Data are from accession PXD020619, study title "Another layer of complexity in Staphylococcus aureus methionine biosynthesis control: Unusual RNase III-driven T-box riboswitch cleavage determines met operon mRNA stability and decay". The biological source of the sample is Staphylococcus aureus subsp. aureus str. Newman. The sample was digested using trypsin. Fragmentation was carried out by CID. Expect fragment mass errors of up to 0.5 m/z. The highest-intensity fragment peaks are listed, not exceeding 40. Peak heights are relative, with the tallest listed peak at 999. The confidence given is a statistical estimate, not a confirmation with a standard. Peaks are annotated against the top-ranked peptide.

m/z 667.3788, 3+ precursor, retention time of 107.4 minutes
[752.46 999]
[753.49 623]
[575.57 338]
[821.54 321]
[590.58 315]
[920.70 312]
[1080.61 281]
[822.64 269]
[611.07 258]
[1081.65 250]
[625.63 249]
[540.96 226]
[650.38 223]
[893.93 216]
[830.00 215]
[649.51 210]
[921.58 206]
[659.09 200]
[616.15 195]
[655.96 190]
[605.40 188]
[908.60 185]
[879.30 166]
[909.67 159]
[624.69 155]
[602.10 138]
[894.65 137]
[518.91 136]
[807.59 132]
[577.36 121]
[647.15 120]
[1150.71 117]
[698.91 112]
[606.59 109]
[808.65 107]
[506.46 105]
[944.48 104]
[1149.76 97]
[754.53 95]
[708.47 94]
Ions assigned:
506.46: y4
605.40: y5 +V
752.46: y6 +F
908.60: y8 +GV
1080.61: y10 +N(+0.98)G
540.96: y10^2
590.58: y11^2 +V
647.15: y12^2 +L
708.47: b7
821.54: b8 +L
920.70: b9 +V
1149.76: b12 +N(+0.98)GG
575.57: b12^2
879.30: b17^2
753.49: y6 13C
921.58: b9 13C
First choice: ITALHTALVN(+0.98)GGVFVYVPK (confidence 0.90)
Modified residues: deamidation on N10
Elemental formula: C95H150N22O25
Theoretical neutral mass: 1999.1142 Da
Cleavages seen: 9 of 18
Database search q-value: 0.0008
Species: Staphylococcus aureus
Observed mass: 1999.115 Da